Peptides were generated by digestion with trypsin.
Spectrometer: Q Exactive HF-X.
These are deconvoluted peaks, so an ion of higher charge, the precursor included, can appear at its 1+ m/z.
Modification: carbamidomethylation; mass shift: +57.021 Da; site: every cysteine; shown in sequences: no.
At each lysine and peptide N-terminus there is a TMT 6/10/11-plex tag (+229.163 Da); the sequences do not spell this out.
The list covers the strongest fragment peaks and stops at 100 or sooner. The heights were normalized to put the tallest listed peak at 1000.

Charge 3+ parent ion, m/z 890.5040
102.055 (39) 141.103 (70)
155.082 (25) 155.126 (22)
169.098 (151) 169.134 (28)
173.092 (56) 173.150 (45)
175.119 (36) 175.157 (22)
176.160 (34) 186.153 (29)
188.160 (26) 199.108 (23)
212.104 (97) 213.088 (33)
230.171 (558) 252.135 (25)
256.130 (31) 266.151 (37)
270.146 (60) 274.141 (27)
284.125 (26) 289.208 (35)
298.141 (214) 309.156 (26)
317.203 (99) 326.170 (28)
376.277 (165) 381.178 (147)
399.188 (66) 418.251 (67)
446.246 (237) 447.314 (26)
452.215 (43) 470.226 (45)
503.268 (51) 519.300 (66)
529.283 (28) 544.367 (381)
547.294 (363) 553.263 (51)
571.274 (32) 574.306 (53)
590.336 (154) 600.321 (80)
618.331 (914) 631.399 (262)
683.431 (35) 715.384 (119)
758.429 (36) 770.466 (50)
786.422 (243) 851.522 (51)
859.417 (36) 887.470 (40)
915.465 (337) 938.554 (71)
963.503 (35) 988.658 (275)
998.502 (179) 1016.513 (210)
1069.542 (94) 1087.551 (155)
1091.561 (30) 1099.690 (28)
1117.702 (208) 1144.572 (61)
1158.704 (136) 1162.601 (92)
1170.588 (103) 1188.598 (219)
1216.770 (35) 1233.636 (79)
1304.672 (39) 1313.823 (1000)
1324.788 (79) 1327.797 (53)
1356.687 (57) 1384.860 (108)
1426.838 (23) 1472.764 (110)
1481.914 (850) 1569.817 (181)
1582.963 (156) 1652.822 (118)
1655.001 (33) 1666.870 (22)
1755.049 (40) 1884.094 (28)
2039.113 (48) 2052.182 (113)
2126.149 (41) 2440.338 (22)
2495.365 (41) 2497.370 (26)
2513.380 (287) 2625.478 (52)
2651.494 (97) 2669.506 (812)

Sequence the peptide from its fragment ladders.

The precursor ion (m/z 890.5040, charge 3+) has a neutral mass of 2668.490 Da.

The y ions, taken from the C-terminus, build up from water plus a proton (19.018):
y1 376.277: +357.259 = K(+229.16)
y2 447.314: +71.037 = A
y3 544.367: +97.053 = P
y4 631.399: +87.032 = S
y5 988.658: +357.259 = K(+229.16)
y6 1117.702: +129.044 = E
y7 1216.770: +99.068 = V
y8 1313.823: +97.053 = P
y9 1384.860: +71.037 = A
y10 1481.914: +97.054 = P
y11 1582.963: +101.049 = T
y13 1755.049: +172.086 = a gap, perhaps A + T
y14 1884.094: +129.045 = E
y16 2052.182: +168.088 = a gap, perhaps A + P
From the final y ion to the whole peptide (MH+): 617.32 = an open gap

b series, read from the N-terminus, starting from a proton (1.007):
b1 317.203: +316.196 = S with the terminal +229.16
b2 446.246: +129.043 = E
b3 547.294: +101.048 = T
b4 618.331: +71.037 = A
b5 715.384: +97.053 = P
b6 786.422: +71.038 = A
b7 915.465: +129.043 = E
b8 1016.513: +101.048 = T
b9 1087.551: +71.038 = A
b10 1188.598: +101.047 = T
b12 1356.687: +168.089 = a gap, perhaps A + P
b 2039.113: +682.426 = an open gap
b 2126.149: +87.036 = S
From the final b ion to the whole peptide (MH+ minus water): 525.34 = an open gap

Peptide match SETAPAETATPAPVEKSPAK; calc. mass 2668.489 Da.

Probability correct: 99%
Peak identities:
m/z 102.06: Imm-E
m/z 141.10: internal AP-CO
m/z 155.08: internal TA-H2O
m/z 169.10: internal AP
m/z 173.09: internal TA
m/z 199.11: internal TP
m/z 230.17: whole tag
m/z 252.14: internal TAP-H2O
m/z 256.13: internal SPA
m/z 266.15: internal PAP
m/z 270.15: internal TAP
m/z 274.14: internal TAT
m/z 289.21: a(1)
m/z 298.14: internal PAE
m/z 317.20: b(1)
m/z 326.17: internal PVE
m/z 376.28: y(1)
m/z 399.19: internal ETAP
m/z 418.25: a(2)
m/z 446.25: b(2)
m/z 447.31: y(2)
m/z 470.23: internal PAETA
m/z 519.30: a(3)
m/z 529.28: b(3)-H2O
m/z 544.37: y(3)
m/z 547.29: b(3)
m/z 571.27: internal PAETAT
m/z 590.34: a(4)
m/z 600.32: b(4)-H2O
m/z 618.33: b(4)
m/z 631.40: y(4)
m/z 683.43: internal PVEK
m/z 715.38: b(5)
m/z 758.43: a(6)
m/z 770.47: internal PVEKS
m/z 786.42: b(6)
m/z 851.52: internal PAPVEK
m/z 887.47: a(7)
m/z 915.47: b(7)
m/z 988.66: y(5)
m/z 998.50: b(8)-H2O
m/z 1016.51: b(8)
m/z 1069.54: b(9)-H2O
m/z 1087.55: b(9)
m/z 1099.69: y(6)-H2O
m/z 1117.70: y(6)
m/z 1170.59: b(10)-H2O
m/z 1188.60: b(10)
m/z 1216.77: y(7)
m/z 1313.82: y(8)
m/z 1356.69: b(12)
m/z 1384.86: y(9)
m/z 1481.91: y(10)
m/z 1582.96: y(11)
m/z 1755.05: y(13)
m/z 1884.09: y(14)
m/z 2039.11: b(16)
m/z 2052.18: y(16)
m/z 2126.15: b(17)
m/z 2669.51: parent